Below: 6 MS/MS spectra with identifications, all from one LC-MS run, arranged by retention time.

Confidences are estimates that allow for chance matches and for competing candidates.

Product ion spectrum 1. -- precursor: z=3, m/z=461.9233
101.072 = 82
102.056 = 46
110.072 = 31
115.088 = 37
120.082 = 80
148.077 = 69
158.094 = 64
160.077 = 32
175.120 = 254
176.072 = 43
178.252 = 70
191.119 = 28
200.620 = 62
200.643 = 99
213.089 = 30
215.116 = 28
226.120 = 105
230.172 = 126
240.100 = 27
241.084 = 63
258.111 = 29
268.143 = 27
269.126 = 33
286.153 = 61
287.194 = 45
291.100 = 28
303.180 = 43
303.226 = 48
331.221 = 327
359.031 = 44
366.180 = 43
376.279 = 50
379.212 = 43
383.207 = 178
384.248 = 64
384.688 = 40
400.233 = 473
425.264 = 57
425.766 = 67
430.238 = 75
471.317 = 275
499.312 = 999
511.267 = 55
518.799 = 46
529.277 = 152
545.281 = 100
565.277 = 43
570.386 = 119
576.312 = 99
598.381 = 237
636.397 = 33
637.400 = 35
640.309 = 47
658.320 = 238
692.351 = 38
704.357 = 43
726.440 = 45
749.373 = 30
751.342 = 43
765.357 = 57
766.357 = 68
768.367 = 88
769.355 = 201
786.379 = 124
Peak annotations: 175.12 y1+ +R | 303.18 y2+ +Q | 400.23 y3+ +P | 200.62 y3++ | 529.28 y4+ +E | 658.32 y5+ +E | 786.38 y6+ +Q | 331.22 b1+ +[+229.1629]-T | 499.31 b3+ +PA | 598.38 b4+ +V | 726.44 b5+ +Q | 158.09 y1-NH3+ | 286.15 y2-NH3+ | 383.21 y3-NH3+ | 511.27 y4-H2O+ | 640.31 y5-H2O+ | 768.37 y6-H2O+ | 769.36 y6-NH3+ | 384.69 y6-H2O++ | 303.23 a1+ | 471.32 a3+ | 570.39 a4+ | 226.12 int(PQ) | 240.10 int(QE-H2O) | 258.11 int(QE) | 101.07 Q immonium | 102.06 E immonium | 230.17 intact tag
Interpretation: [+229.1629]-TPAVQEEPQR
ID confidence: very high
Lower-ranked matches: none found

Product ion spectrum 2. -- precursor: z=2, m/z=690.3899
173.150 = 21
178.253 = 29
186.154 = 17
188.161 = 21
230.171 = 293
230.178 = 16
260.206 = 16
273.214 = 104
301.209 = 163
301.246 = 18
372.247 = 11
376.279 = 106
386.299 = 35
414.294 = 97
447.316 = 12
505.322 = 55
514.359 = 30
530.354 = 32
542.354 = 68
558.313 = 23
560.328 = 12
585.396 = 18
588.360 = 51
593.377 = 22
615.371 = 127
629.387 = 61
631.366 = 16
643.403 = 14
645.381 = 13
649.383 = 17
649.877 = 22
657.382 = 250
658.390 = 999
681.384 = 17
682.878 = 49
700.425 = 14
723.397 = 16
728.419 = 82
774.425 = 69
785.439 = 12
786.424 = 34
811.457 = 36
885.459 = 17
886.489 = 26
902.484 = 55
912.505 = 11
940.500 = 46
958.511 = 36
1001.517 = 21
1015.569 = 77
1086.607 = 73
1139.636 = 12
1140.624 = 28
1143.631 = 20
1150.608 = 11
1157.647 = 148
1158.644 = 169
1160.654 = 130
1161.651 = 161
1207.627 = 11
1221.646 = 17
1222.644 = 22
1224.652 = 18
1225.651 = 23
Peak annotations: 376.28 y1+ +K[+229.1629] | 447.32 y2+ +A | 301.21 b1+ +[+229.1629]-A | 372.25 b2+ +A | 558.31 b4+ +GE | 786.42 b6+ +ID | 530.35 y3-CH4SO+ | 645.38 y4-CH4SO+ | 1015.57 y8-CH4SO+ | 940.50 b8-CH4SO+ | 273.21 a1+ | 658.39 precursor-CH4SO++ | 681.38 precursor-H2O++ | 230.17 intact tag
Interpretation: [+229.1629]-AAGEIDM[+15.9949]AK[+229.1629]
ID confidence: high
Lower-ranked matches: none found

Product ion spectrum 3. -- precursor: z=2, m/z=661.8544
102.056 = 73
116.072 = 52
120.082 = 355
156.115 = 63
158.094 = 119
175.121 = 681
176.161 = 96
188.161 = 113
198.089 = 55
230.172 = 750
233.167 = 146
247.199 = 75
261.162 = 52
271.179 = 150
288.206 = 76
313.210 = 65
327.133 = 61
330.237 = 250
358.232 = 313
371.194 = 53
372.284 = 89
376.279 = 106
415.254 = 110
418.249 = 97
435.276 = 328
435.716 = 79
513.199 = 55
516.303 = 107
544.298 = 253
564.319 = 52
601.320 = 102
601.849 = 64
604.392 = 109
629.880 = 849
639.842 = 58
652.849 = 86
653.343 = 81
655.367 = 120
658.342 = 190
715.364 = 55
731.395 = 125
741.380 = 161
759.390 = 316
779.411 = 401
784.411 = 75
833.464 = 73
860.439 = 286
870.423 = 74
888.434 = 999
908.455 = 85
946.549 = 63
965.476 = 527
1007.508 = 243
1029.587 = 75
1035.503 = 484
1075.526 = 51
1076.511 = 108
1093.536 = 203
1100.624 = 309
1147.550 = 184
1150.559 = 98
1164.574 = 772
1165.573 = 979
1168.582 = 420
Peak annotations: 175.12 y1+ +R | 288.21 y2+ +I | 435.28 y3+ +F | 564.32 y4+ +E | 779.41 y7+ +GGT | 908.46 y8+ +E | 965.48 y9+ +G | 358.23 b1+ +[+229.1629]-Q | 415.25 b2+ +G | 544.30 b3+ +E | 601.32 b4+ +G | 658.34 b5+ +G | 759.39 b6+ +T | 888.43 b7+ +E | 1035.50 b8+ +F | 158.09 y1-NH3+ | 271.18 y2-NH3+ | 418.25 y3-NH3+ | 741.38 b6-H2O+ | 870.42 b7-H2O+ | 330.24 a1+ | 516.30 a3+ | 731.40 a6+ | 860.44 a7+ | 1007.51 a8+ | 652.85 precursor-H2O++ | 653.34 precursor-NH3++ | 233.17 int(FI-CO) | 261.16 int(FI) | 102.06 E immonium | 120.08 F immonium | 230.17 intact tag
Interpretation: [+229.1629]-QGEGGTEFIR
ID confidence: very high
Lower-ranked matches: none found

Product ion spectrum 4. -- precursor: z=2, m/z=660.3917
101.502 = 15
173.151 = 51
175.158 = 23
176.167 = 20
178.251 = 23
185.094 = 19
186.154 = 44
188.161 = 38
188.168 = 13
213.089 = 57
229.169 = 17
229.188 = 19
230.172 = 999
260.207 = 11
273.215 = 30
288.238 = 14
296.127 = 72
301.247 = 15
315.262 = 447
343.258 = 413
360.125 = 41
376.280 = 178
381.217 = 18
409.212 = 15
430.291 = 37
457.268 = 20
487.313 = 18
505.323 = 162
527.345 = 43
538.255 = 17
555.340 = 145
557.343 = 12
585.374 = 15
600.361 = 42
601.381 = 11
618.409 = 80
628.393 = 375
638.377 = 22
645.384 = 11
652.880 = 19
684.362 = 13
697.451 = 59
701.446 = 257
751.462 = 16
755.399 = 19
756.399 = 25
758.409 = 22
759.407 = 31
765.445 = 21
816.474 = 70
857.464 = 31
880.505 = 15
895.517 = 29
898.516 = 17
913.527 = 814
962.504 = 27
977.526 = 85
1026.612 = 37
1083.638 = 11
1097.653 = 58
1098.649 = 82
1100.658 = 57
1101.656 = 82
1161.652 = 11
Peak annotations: 376.28 y1+ +K[+229.1629] | 505.32 y2+ +E | 618.41 y3+ +I | 765.45 y4+ +M[+15.9949] | 977.53 y6+ +PD | 343.26 b1+ +[+229.1629]-I | 555.34 b3+ +PD | 487.31 y2-H2O+ | 601.38 y3-NH3+ | 701.45 y4-CH4SO+ | 816.47 y5-CH4SO+ | 913.53 y6-CH4SO+ | 638.38 b4-CH4SO+ | 684.36 b4-H2O+ | 751.46 b5-CH4SO+ | 880.51 b6-CH4SO+ | 315.26 a1+ | 527.35 a3+ | 628.39 precursor-CH4SO++ | 360.13 int(PDM[+15.9949]) | 230.17 intact tag
Interpretation: [+229.1629]-IPDM[+15.9949]IEK[+229.1629]
ID confidence: very high
Lower-ranked matches: none found

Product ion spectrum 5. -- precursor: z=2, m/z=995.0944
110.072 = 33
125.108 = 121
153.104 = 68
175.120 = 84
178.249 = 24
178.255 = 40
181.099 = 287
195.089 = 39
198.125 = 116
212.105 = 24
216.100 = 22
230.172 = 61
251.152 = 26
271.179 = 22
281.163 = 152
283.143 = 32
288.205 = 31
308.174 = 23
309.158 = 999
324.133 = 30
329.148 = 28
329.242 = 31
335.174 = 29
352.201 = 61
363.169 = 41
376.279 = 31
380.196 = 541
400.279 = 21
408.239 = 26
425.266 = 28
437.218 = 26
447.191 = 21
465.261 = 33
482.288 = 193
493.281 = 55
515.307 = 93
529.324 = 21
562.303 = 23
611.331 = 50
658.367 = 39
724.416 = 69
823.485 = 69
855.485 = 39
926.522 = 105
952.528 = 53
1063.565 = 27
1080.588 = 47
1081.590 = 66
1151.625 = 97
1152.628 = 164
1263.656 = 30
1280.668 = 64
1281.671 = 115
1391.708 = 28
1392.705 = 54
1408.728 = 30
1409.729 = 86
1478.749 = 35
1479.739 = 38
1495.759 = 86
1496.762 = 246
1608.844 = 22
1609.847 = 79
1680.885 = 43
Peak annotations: 376.28 y1+ +K[+229.1629] | 329.24 b1+ +[+229.1629]-V | 400.28 b2+ +A | 529.32 b3+ +E | 658.37 b4+ +E | 230.17 intact tag
Interpretation: [+229.1629]-VAEEITSAGGTALAIK[+229.1629]
ID confidence: high
Lower-ranked matches: none found

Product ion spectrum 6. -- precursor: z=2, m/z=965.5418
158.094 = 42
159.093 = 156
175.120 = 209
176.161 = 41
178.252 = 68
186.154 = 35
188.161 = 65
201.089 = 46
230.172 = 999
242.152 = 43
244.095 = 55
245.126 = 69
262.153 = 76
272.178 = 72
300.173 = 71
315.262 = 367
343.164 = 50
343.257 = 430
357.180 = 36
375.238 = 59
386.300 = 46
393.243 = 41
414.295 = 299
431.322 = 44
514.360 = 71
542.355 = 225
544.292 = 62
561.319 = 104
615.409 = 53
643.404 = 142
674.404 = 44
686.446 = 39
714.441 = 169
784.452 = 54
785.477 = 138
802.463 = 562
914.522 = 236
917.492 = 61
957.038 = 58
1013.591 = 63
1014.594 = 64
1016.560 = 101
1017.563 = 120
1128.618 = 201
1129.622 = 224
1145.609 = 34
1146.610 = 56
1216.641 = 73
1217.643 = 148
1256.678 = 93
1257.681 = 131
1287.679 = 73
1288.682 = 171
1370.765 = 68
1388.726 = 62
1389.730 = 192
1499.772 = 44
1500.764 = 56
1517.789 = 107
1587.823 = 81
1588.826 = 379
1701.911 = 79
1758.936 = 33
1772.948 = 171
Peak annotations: 175.12 y1+ +R | 262.15 y2+ +S | 375.24 y3+ +L | 561.32 y4+ +W | 674.40 y5+ +I | 802.46 y6+ +Q | 917.49 y7+ +D | 1016.56 y8+ +V | 1145.61 y9+ +E | 1216.64 y10+ +A | 1287.68 y11+ +A | 1388.73 y12+ +T | 1587.82 y14+ +AQ | 343.26 b1+ +[+229.1629]-I | 414.30 b2+ +A | 542.36 b3+ +Q | 643.40 b4+ +T | 714.44 b5+ +A | 785.48 b6+ +A | 914.52 b7+ +E | 1013.59 b8+ +V | 1128.62 b9+ +D | 1256.68 b10+ +Q | 158.09 y1-NH3+ | 245.13 y2-NH3+ | 544.29 y4-NH3+ | 784.45 y6-H2O+ | 1499.77 y13-NH3+ | 315.26 a1+ | 386.30 a2+ | 514.36 a3+ | 615.41 a4+ | 686.45 a5+ | 201.09 int(AE) | 242.15 int(QI) | 244.10 int(DQ) | 272.18 int(IW-CO) | 300.17 int(IW) | 343.16 int(VDQ) | 357.18 int(DQI) | 159.09 W immonium | 230.17 intact tag | 1014.59 b8+ isotope | 1017.56 y8+ isotope | 1129.62 b9+ isotope | 1257.68 b10+ isotope | 1500.76 y13-NH3+ isotope
Interpretation: [+229.1629]-IAQTAAEVDQIWLSR
ID confidence: very high
Lower-ranked matches: none found

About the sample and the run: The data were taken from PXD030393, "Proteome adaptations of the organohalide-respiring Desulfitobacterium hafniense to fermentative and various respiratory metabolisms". Origin (species): Desulfitobacterium hafniense DCB-2. Conditions of this sample: strain: DCB-2; material: cells; extract: OFF-Gel peptide fraction; fraction: 02. The sample was digested using trypsin. Instrument: Orbitrap Fusion Lumos, HCD.